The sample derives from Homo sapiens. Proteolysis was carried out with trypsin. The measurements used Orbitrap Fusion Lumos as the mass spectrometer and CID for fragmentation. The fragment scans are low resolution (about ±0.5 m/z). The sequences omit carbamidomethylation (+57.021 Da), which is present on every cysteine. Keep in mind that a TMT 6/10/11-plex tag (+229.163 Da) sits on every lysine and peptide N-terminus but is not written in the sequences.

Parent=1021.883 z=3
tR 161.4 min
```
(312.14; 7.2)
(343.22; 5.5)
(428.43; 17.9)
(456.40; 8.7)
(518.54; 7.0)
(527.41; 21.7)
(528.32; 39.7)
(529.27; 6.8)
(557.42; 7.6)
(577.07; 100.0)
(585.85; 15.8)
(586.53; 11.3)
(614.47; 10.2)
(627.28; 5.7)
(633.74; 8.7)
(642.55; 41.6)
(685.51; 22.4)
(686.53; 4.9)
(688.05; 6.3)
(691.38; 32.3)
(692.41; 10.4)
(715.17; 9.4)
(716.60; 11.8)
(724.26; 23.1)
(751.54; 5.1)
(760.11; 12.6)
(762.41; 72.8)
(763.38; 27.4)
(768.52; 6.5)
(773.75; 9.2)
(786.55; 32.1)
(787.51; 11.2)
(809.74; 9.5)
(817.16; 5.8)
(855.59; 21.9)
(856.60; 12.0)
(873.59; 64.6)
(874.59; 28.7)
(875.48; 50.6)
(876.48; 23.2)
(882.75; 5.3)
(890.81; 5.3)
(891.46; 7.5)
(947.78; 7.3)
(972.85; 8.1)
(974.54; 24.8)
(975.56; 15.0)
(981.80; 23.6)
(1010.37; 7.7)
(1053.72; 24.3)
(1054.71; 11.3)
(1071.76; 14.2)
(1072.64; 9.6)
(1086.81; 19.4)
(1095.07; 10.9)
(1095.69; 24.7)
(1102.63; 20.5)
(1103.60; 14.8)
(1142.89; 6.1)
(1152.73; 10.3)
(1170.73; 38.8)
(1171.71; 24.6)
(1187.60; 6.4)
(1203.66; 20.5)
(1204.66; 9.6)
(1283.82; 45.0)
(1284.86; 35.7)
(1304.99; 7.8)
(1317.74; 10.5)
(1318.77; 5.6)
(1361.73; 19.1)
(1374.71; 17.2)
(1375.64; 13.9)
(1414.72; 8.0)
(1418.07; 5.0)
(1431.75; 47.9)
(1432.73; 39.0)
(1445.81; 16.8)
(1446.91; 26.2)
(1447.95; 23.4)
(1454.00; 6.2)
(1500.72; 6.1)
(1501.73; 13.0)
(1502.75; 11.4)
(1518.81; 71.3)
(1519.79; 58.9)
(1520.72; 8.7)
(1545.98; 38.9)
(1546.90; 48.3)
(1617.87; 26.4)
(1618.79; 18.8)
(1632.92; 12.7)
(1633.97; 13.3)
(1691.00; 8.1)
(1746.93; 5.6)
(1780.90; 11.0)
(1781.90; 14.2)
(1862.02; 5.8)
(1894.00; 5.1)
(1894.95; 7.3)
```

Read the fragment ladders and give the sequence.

Precursor at m/z 1021.883 and 3+, hence neutral mass 3062.627 Da.

y ladder (C-terminus first), start = water + proton (19.018):
y2 312.14: +293.12 = a gap, perhaps H + R
y4 528.32: +216.18 = a gap, perhaps D + T, or E + S
y5 691.38: +163.06 = Y
y6 762.41: +71.03 = A
y7 875.48: +113.07 = L/I
y8 974.54: +99.06 = V
y9 1102.63: +128.09 = Q
y10 1203.66: +101.03 = T
y11 1317.74: +114.08 = N
y12 1374.71: +56.97 = G
y13 1431.75: +57.04 = G
y14 1518.81: +87.06 = S
y15 1617.87: +99.06 = V
y16 1780.90: +163.03 = Y
y17 1894.00: +113.10 = L/I
From the last y ion to the intact peptide (MH+): 1169.63 = residues left unassigned

b ions, from the N-terminus, starting at a proton (1.007):
b1 343.22: +342.21 = L/I with the terminal +229.16
b2 456.40: +113.18 = L/I
b3 557.42: +101.02 = T
b4 614.47: +57.05 = G
b5 685.51: +71.04 = A
b6 786.55: +101.04 = T
b7 873.59: +87.04 = S
b9 1071.76: +198.17 = a gap, perhaps P + T, or V + V
b10 1170.73: +98.97 = V
b11 1283.82: +113.09 = L/I
b12 1446.91: +163.09 = Y
b13 1545.98: +99.07 = V
b14 1632.92: +86.94 = S
b? 1746.93: +114.01 = a gap consistent with N, or G + G

Sequence with mass gaps: LLTGATS[gap 198.17]VLYVSGGNTQVLAY[gap 216.18][gap 293.12]. Leu and Ile weigh the same, so both are written L.

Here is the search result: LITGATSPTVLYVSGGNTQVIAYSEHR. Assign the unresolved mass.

198.17: PT, 198.100 by calculation
216.18: SE, 216.075 by calculation
293.12: HR, 293.160 by calculation
Total: 3062.624 Da calculated, 3062.627 Da from the precursor.

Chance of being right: 0.99
Fragment annotation: 762.41 y6, 1518.81 y14, 873.59 b7, 1519.79 y14 isotope, 875.48 y7, 1431.75 y13, 1283.82 b11, 642.55 b11^2, 528.32 y4, 1432.73 y13 isotope, 1545.98 b13, 1170.73 b10, 1284.86 b11 isotope, 691.38 y5, 786.55 b6, 874.59 b7 isotope, 763.38 y6 isotope, 1617.87 y15, 1446.91 b12, 974.54 y8, 1171.71 b10 isotope, 1053.72 b9-18, 981.80 b18^2, 1447.95 b12 isotope, 876.48 y7 isotope, 685.51 b5, 855.59 b7-18, 1203.66 y10, 1102.63 y9, 1618.79 y15 isotope, 428.43 a2, 1374.71 y12, 975.56 y8 isotope, 1103.60 y9 isotope, 1781.90 y16 isotope, 1071.76 b9, 1375.64 y12 isotope, 1633.97 b14 isotope, 1501.73 y14-17, 1632.92 b14, 760.11 y14^2, 856.60 b7-18 isotope, 716.60 y13^2, 1502.75 y14-17 isotope, 1054.71 b9-18 isotope, 787.51 b6 isotope, 1780.90 y16, 1095.07 b20^2, 1317.74 y11, 692.41 y5 isotope, 1152.73 b10-18, 614.47 b4, 1204.66 y10 isotope, 1072.64 b9 isotope, 809.74 y15^2, 773.75 b13^2, 456.40 b2, 1414.72 y13-17, 1304.99 y25^2, 557.42 b3, 947.78 y17^2, 1894.95 y17 isotope, 312.14 y2, 529.27 y4 isotope, 768.52 b6-18, 688.05 y12^2, 1500.72 y14-18, 817.16 b14^2, 1746.93 b16, 1318.77 y11 isotope, 343.22 b1, 1894.00 y17, 686.53 b5 isotope